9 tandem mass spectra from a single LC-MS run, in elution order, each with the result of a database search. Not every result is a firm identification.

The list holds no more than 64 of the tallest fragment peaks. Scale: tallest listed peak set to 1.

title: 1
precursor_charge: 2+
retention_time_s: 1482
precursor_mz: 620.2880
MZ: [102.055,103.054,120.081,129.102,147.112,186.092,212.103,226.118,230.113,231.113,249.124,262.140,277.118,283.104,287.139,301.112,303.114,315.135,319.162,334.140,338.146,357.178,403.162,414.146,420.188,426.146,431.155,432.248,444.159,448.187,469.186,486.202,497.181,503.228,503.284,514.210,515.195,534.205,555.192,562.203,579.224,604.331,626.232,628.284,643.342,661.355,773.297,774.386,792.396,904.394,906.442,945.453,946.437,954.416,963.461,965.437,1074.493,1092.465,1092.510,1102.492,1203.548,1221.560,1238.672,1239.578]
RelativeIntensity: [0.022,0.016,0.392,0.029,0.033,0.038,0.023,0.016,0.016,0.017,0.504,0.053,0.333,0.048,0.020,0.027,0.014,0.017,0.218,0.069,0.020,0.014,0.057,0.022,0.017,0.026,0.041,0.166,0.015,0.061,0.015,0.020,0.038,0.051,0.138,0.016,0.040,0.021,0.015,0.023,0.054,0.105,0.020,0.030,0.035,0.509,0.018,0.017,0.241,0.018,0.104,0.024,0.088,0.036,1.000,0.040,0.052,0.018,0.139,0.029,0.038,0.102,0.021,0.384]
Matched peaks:
m/z 147.112: y1
m/z 262.140: y2
m/z 319.162: y3
m/z 432.248: y4
m/z 503.284: y5
m/z 604.331: y6
m/z 661.355: y7
m/z 792.396: y8
m/z 906.442: y9
m/z 963.461: y10
m/z 1092.510: y11
m/z 277.118: b2
m/z 334.140: b3
m/z 448.187: b4
m/z 579.224: b5
m/z 129.102: y1-H2O
m/z 643.342: y7-H2O
m/z 774.386: y8-H2O
m/z 945.453: y10-H2O
m/z 946.437: y10-NH3
m/z 1074.493: y11-H2O
m/z 431.155: b4-NH3
m/z 562.203: b5-NH3
m/z 904.394: b9-NH3
m/z 249.124: a2
m/z 420.188: a4
m/z 1239.578: prec
m/z 212.103: internal GTA-H2O
m/z 230.113: internal GTA
m/z 303.114: internal GNM
m/z 357.178: internal ALGD
m/z 102.055: immonium E
m/z 120.081: immonium F
Rank 1: FEGNMGTALGDK, probability 0.99

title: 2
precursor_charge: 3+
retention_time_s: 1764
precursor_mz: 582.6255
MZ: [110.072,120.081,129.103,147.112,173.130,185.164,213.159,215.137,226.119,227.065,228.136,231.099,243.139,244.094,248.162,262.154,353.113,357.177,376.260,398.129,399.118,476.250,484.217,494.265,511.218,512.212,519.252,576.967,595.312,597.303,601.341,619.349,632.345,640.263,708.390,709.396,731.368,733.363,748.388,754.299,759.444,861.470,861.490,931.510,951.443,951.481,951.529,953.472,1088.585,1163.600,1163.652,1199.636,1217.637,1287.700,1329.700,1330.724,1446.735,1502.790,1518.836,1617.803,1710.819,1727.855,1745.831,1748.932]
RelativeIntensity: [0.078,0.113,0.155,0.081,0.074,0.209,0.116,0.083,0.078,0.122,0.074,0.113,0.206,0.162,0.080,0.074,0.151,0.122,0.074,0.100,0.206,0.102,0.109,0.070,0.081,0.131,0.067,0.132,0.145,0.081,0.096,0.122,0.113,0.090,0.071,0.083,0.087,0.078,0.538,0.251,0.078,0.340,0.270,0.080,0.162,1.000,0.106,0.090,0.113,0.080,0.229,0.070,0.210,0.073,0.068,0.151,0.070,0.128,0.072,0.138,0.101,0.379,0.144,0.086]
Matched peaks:
m/z 147.112: y1
m/z 248.162: y2
m/z 376.260: y3
m/z 619.349: y5
m/z 748.388: y6
m/z 861.470: y7
m/z 1088.585: y9
m/z 1217.637: y10
m/z 1330.724: y11
m/z 1502.790: y13
m/z 1617.803: y14
m/z 244.094: b2
m/z 129.103: y1-H2O
m/z 601.341: y5-H2O
m/z 731.368: y6-NH3
m/z 1199.636: y10-H2O
m/z 227.065: b2-NH3
m/z 398.129: b4-H2O
m/z 399.118: b4-NH3
m/z 511.218: b5-H2O
m/z 640.263: b6-H2O
m/z 754.299: b7-H2O
m/z 357.177: internal LEN
Rank 1: QDGDLENLLEENKTK, probability 0.99

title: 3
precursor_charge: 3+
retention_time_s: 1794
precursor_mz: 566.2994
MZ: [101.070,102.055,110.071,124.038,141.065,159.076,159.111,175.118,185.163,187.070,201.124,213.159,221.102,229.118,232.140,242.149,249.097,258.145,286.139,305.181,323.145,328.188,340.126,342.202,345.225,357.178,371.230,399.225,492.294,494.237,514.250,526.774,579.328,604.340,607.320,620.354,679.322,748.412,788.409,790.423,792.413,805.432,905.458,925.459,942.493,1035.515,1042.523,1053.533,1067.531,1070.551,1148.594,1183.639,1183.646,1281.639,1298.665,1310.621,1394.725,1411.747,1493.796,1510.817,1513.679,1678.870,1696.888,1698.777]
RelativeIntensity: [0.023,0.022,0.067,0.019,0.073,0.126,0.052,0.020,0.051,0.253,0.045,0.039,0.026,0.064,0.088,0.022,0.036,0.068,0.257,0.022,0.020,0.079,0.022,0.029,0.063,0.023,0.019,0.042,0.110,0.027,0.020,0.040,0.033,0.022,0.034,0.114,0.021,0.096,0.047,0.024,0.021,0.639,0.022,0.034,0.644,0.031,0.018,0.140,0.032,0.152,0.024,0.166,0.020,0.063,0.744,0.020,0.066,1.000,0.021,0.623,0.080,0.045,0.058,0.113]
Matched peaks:
m/z 175.118: y1
m/z 232.140: y2
m/z 345.225: y3
m/z 492.294: y4
m/z 620.354: y5
m/z 748.412: y6
m/z 805.432: y7
m/z 942.493: y8
m/z 1070.551: y9
m/z 1183.639: y10
m/z 1298.665: y11
m/z 1411.747: y12
m/z 1510.817: y13
m/z 187.070: b2
m/z 286.139: b3
m/z 399.225: b4
m/z 514.250: b5
m/z 788.409: y7-NH3
m/z 925.459: y8-NH3
m/z 1053.533: y9-NH3
m/z 1281.639: y11-NH3
m/z 1394.725: y12-NH3
m/z 1493.796: y13-NH3
m/z 159.076: a2
m/z 258.145: a3
m/z 371.230: a4
m/z 1696.888: prec
m/z 185.163: internal VL-CO
m/z 201.124: internal EV-CO
m/z 213.159: internal VL
m/z 229.118: internal EV
m/z 242.149: internal LQ
m/z 323.145: internal QHG
m/z 328.188: internal VLD
m/z 342.202: internal EVL
m/z 357.178: internal DLQ
m/z 494.237: internal DLQH
m/z 101.070: immonium Q
m/z 102.055: immonium E
m/z 110.071: immonium H
Rank 1: GEVLDLQHGQQFIGR, probability 0.99

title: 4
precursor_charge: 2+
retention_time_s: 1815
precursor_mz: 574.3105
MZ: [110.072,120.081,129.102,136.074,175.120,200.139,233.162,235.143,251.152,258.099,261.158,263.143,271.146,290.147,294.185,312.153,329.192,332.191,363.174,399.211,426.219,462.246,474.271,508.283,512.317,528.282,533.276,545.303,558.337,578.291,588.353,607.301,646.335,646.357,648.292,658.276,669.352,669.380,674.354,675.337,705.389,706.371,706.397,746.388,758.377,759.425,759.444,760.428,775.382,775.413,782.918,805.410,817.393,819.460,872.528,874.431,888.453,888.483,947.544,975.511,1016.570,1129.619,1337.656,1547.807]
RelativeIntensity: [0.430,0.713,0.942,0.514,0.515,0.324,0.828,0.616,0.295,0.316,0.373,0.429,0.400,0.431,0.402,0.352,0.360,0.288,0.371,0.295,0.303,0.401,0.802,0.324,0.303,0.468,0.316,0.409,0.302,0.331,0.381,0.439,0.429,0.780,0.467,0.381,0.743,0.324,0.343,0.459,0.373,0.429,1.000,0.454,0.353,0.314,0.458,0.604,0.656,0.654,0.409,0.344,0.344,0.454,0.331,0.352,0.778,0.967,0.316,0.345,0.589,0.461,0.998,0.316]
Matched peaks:
m/z 175.120: y1
m/z 545.303: y4
m/z 646.357: y5
m/z 759.444: y6
m/z 872.528: y7
m/z 1016.570: y9
m/z 528.282: y4-NH3
Rank 1: MGSILTLQER, probability 0.90

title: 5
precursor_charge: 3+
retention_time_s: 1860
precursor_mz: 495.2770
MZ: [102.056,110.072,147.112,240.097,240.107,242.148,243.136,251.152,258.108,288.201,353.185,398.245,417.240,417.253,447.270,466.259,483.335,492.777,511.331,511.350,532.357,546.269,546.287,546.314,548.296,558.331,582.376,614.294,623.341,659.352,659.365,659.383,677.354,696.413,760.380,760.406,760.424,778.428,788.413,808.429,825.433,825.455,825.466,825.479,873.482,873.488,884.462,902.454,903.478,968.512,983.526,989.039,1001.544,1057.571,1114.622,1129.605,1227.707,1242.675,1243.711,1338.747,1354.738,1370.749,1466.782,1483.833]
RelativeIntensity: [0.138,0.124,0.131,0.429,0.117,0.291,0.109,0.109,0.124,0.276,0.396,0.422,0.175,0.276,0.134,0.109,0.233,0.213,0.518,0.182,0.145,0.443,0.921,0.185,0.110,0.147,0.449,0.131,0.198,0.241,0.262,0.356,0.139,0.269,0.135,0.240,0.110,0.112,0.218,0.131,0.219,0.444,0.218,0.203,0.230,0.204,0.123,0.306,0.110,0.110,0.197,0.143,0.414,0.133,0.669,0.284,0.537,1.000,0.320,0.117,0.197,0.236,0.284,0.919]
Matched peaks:
m/z 288.201: y2
m/z 417.240: y3
m/z 546.287: y4
m/z 659.365: y5
m/z 788.413: y6
m/z 902.454: y7
m/z 398.245: b3
m/z 511.331: b4
m/z 582.376: b5
m/z 696.413: b6
m/z 825.455: b7
m/z 884.462: y7-H2O
m/z 808.429: b7-NH3
m/z 483.335: a4
Rank 1: RLQLANELEEIR, probability 0.50 / RLQLANEIEEIR, probability 0.50
The sequence fits with Ile and with Leu.

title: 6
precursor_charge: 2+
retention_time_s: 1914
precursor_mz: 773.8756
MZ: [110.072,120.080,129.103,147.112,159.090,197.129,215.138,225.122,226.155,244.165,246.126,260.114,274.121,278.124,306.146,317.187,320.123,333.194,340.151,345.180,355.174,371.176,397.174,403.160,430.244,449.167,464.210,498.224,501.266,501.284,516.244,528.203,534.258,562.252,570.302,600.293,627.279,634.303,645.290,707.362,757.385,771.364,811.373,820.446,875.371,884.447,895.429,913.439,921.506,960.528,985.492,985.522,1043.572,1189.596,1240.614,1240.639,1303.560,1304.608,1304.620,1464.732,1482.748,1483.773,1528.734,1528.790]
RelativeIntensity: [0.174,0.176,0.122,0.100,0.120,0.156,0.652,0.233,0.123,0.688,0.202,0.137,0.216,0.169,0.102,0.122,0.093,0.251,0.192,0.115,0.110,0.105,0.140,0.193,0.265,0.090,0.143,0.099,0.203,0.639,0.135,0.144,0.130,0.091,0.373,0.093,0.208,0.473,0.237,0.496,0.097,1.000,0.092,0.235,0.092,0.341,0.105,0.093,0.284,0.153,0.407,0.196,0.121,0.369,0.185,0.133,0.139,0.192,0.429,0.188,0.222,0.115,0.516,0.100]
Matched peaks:
m/z 147.112: y1
m/z 244.165: y2
m/z 430.244: y3
m/z 634.303: y5
m/z 771.364: y6
m/z 884.447: y7
m/z 985.492: y8
m/z 1189.596: y10
m/z 1304.608: y11
m/z 562.252: b5
m/z 913.439: b8
m/z 1303.560: b11
m/z 129.103: y1-H2O
m/z 226.155: y2-H2O
m/z 570.302: y5-CH4SO
m/z 707.362: y6-CH4SO
m/z 820.446: y7-CH4SO
m/z 1240.614: y11-CH4SO
m/z 225.122: b2-H2O
m/z 340.151: b3-H2O
m/z 397.174: b4-H2O
m/z 645.290: b6-H2O
m/z 895.429: b8-H2O
m/z 215.138: a2
m/z 534.258: a5
m/z 306.146: internal GFT
m/z 320.123: internal DGF
m/z 528.203: internal HGM(ox)W
m/z 110.072: immonium H
m/z 120.080: immonium F
m/z 159.090: immonium W
Rank 1: ELDGFTIHGM(ox)WPK, probability 0.99

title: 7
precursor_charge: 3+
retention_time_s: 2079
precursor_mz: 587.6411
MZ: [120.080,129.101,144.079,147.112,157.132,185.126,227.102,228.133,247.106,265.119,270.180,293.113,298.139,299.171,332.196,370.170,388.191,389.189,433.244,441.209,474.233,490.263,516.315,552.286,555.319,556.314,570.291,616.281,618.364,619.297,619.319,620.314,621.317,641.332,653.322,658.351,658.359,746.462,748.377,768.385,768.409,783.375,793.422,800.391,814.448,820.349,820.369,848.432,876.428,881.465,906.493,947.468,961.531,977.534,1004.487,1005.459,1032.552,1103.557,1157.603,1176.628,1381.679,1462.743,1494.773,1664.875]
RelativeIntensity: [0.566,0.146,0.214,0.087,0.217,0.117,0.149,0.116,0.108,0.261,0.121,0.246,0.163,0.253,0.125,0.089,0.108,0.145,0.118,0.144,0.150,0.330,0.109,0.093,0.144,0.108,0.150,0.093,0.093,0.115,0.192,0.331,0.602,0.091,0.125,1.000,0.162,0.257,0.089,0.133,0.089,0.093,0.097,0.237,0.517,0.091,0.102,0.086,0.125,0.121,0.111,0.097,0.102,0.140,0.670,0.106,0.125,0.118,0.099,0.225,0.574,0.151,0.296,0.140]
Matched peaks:
m/z 147.112: y1
m/z 332.196: y3
m/z 433.244: y4
m/z 490.263: y5
m/z 658.351: y7
m/z 814.448: y9
m/z 1462.743: y15
m/z 185.126: b2
m/z 299.171: b3
m/z 653.322: b7
m/z 800.391: b8
m/z 947.468: b9
m/z 1004.487: b10
m/z 1103.557: b11
m/z 129.101: y1-H2O
m/z 570.291: y6-NH3
m/z 641.332: y7-NH3
m/z 783.375: b8-NH3
m/z 157.132: a2
m/z 227.102: internal PE
m/z 228.133: internal IN
m/z 298.139: internal PEA
m/z 370.170: internal PGTN
m/z 441.209: internal PGTNA
m/z 120.080: immonium F
Rank 1: AINPEAGFFGVAPGTNAK, probability 0.99

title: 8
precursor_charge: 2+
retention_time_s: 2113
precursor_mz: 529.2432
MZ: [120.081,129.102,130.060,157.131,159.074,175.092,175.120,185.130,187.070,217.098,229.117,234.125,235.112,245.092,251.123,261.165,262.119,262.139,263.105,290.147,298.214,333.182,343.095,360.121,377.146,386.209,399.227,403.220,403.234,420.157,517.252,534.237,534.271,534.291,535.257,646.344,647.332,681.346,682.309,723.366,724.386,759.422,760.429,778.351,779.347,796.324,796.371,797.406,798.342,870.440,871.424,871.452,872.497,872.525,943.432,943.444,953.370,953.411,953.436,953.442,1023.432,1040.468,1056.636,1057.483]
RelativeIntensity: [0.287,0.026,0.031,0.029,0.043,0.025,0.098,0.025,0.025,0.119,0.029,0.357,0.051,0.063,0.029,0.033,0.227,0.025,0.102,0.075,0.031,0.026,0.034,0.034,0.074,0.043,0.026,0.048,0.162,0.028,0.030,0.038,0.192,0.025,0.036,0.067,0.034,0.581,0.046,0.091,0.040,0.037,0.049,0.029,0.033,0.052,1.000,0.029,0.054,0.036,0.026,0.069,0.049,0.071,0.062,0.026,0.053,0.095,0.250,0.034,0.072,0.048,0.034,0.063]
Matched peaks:
m/z 175.120: y1
m/z 290.147: y2
m/z 403.234: y3
m/z 534.271: y4
m/z 681.346: y5
m/z 796.371: y6
m/z 943.432: y7
m/z 262.119: b2
m/z 377.146: b3
m/z 386.209: y3-NH3
m/z 517.252: y4-NH3
m/z 778.351: y6-H2O
m/z 779.347: y6-NH3
m/z 245.092: b2-NH3
m/z 360.121: b3-NH3
m/z 234.125: a2
m/z 1057.483: prec
m/z 229.117: internal LD
m/z 263.105: internal FD
m/z 120.081: immonium F
Rank 1: NFDFMLDR, probability 0.99

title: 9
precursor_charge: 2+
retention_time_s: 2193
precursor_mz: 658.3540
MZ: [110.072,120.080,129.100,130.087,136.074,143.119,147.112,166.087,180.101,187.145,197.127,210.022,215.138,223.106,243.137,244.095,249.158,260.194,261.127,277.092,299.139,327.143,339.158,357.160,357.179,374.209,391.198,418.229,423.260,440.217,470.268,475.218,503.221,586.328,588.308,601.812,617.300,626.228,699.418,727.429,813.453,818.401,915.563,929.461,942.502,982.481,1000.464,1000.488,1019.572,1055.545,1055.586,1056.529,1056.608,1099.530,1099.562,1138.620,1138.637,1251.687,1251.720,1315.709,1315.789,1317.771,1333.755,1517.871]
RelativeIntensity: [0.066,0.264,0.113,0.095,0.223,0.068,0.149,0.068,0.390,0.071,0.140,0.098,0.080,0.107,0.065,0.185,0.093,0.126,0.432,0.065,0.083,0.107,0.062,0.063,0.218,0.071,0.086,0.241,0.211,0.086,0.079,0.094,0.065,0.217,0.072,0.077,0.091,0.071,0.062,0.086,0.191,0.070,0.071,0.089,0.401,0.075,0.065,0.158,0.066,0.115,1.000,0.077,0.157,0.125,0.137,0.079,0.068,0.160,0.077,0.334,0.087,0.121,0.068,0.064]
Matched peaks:
m/z 147.112: y1
m/z 260.194: y2
m/z 423.260: y3
m/z 586.328: y4
m/z 699.418: y5
m/z 813.453: y6
m/z 942.502: y7
m/z 1055.586: y8
m/z 601.812: y9^2
m/z 261.127: b2
m/z 374.209: b3
m/z 617.300: b5
m/z 130.087: y1-NH3
m/z 1138.620: y9-CH4SO
m/z 197.127: b2-CH4SO
m/z 1315.709: prec
m/z 357.179: internal LEN
m/z 391.198: internal NLY
m/z 440.217: internal LYY
m/z 136.074: immonium Y
Rank 1: LM(ox)LENLYYLK, probability 0.99

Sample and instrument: The sample originates from Schistosoma haematobium. Recorded for this sample: strain: Egyptian strain. Proteins were subjected to digestion with trypsin. Instrument | TripleTOF 5600.